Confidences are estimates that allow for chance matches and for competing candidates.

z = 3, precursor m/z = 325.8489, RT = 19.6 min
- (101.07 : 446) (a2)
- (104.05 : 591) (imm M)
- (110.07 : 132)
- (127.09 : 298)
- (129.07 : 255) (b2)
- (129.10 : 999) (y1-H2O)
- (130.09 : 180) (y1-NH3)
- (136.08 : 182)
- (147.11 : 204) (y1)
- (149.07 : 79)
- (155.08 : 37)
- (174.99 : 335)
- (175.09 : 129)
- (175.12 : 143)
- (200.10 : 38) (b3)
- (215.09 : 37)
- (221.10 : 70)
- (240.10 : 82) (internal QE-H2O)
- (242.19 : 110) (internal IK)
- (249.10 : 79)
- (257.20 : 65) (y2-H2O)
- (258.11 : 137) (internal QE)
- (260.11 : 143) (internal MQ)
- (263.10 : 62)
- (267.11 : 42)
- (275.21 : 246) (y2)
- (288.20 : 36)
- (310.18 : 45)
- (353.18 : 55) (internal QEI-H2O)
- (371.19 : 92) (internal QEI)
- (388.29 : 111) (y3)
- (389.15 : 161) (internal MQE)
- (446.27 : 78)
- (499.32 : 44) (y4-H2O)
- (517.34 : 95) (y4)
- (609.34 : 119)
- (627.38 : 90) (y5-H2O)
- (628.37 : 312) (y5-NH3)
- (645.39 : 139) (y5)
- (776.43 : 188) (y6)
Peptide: AGAMQEIKK (99%)
PTMs: none; Elemental formula: C41H74N12O13S; Precursor mass error: +3.0 ppm; Matched intensity: 72%; Bonds covered: 7 of 8; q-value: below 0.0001; From protein: glycerophosphodiester phosphodiesterase (glpQ, A0AAE6IW36); Neutral mass: 974.525 Da; Stretches of unproven order: A1-G2

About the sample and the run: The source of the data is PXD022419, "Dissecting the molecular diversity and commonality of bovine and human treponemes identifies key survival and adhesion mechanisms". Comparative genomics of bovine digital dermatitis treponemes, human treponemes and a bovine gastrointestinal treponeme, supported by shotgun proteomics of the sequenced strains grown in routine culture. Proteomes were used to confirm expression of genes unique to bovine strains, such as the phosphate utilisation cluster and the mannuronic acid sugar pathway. Recorded for this sample: material: cell pellet. The sample was digested using trypsin. Data were collected on Q Exactive.